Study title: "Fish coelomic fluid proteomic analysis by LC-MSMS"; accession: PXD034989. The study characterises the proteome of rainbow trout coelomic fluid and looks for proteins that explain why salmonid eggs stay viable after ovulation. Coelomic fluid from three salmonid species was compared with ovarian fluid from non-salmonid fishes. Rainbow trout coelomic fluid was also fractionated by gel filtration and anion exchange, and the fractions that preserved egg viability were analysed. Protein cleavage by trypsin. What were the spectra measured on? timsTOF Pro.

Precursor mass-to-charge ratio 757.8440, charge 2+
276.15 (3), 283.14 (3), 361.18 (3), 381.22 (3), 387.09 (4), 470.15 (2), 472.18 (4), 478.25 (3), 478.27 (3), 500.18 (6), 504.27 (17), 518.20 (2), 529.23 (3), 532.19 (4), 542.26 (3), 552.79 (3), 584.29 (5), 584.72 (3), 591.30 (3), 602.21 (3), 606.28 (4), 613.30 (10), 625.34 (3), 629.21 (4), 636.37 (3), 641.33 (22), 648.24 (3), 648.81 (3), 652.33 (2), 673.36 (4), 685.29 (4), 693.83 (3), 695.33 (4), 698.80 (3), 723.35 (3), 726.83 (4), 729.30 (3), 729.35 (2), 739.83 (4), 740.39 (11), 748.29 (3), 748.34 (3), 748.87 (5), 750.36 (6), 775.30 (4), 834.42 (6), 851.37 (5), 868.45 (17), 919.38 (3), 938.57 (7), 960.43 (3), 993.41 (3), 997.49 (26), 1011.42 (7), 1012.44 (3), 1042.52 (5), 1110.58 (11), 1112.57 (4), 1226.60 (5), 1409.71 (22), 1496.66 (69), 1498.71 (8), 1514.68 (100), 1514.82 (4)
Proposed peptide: EC[Carbamidomethyl]DLEQVHLDEK
Estimated probability: 0.99
PTMs: carbamidomethylation on C2
Monoisotopic mass: 1513.6719 Da
Mass error: +1.0 ppm
Matched intensity: 49%
Cleavages seen: 8 of 11
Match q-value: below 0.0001
Residues the ladder does not order: E1-C2, L9-D10, E11-K12
Identified fragments: y2 (276.15); b3-H2O (387.09); internal QVHL (478.27); b4-H2O (500.18); y4 (504.27); y10++ (613.30); b5-H2O (629.21); y5 (641.33); y6 (740.39); b6 (775.30); y7 (868.45); b8-H2O (993.41); y8 (997.49); b8 (1011.42); y9 (1110.58); precursor (1514.68)